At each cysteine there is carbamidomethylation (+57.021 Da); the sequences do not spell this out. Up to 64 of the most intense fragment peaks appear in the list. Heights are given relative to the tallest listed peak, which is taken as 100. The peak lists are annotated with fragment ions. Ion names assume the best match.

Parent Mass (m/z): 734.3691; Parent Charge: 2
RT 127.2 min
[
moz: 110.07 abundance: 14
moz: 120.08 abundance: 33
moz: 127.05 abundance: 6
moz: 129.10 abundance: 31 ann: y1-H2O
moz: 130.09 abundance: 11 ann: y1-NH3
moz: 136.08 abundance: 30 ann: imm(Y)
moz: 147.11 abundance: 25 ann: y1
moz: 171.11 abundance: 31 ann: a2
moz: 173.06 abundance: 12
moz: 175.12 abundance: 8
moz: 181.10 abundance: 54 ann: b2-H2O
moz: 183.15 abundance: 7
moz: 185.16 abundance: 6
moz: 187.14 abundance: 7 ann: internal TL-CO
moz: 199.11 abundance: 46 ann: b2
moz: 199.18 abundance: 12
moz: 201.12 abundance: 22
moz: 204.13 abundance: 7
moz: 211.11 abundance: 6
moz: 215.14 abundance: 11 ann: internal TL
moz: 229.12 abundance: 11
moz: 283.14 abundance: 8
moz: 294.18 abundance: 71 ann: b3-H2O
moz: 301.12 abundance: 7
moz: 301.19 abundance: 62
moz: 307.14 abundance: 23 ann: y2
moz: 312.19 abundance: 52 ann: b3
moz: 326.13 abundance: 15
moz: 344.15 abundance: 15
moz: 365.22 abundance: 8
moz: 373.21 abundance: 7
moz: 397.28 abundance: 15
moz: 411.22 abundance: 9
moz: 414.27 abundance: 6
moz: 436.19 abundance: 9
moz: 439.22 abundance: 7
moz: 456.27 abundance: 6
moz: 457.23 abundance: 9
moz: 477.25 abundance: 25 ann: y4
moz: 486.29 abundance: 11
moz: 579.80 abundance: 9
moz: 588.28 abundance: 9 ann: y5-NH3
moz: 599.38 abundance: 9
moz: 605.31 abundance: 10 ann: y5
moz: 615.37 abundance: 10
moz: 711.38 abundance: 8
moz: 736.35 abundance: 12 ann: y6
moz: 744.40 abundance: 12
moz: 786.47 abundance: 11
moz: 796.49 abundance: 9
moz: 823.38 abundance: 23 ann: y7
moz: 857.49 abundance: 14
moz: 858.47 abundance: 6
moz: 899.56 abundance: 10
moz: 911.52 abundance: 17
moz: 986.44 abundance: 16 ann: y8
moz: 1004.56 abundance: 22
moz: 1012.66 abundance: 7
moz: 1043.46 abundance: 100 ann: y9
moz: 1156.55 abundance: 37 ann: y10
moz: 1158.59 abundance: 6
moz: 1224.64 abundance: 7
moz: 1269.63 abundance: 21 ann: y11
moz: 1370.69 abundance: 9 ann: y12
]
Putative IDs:
1. PTLIGYSMQGLCK (secure)
Chemical formula: C64H106N16O19S2 | Calculated monoisotopic mass: 1466.7262 Da | Error: -1.7 ppm | Explained intensity: 57% | Cleavages seen: 11 of 12 | Protein: Solute carrier family 25 member 3 (Slc25a3, Q8VEM8) | Protein positions: 120-132 | Organism: Mus musculus

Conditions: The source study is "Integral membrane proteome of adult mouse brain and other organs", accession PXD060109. Taxonomy: Mus musculus. Membrane preparations extracted with 100 mM Na2CO3 pH 11, pellets solubilized in ComplexioLyte91, short SDS-PAGE, in-gel tryptic digestion; nanoLC C18 reversed-phase, LTQ Orbitrap XL (also Q Exactive HF-X), label-free quantification. Sample conditions: genotype: wild type; material: heart; extract: integral membrane fraction (carbonate-extracted); time: adult. Protease used: trypsin.